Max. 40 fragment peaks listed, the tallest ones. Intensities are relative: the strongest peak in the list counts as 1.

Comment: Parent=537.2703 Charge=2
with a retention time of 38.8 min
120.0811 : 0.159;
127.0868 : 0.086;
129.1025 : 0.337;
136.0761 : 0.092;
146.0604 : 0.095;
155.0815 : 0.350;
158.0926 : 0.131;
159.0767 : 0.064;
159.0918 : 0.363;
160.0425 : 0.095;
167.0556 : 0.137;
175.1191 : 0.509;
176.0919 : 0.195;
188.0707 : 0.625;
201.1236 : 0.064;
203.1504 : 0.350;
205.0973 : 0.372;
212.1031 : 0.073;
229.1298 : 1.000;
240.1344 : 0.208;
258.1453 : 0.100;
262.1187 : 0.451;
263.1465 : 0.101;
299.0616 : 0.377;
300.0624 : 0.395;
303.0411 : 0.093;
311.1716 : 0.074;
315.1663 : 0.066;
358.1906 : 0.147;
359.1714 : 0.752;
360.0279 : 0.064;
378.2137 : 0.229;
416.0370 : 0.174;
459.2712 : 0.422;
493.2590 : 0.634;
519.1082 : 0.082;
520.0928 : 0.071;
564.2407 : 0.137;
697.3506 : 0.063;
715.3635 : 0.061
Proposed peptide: EKGLSAEPGW (prob. 99%)
Modified residues: none; Chemical formula: C48H72N12O16; Calculated monoisotopic mass: 1072.5189 Da; Explained intensity: 25%; Neutral mass: 1072.526 Da; Termini: one end was not made by the enzyme
Matched peaks: 205.0973 (y1); 262.1187 (y2); 359.1714 (y3); 258.1453 (b2); 315.1663 (b3); 715.3635 (b7); 240.1344 (b2-H2O); 697.3506 (b7-H2O); 159.0918 (imm(W))

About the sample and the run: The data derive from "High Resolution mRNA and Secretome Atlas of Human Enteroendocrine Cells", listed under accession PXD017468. The sample originates from Homo sapiens. Recorded for this sample: material: organoid conditioned medium; treatment: forskolin; dose: 10 µM; time: 24 h secretion after 5 days differentiation; extract: 10 kDa filtrate, endogenous peptides. Cleaved with trypsin. MS2 spectra: HCD, acquired on Q Exactive HF.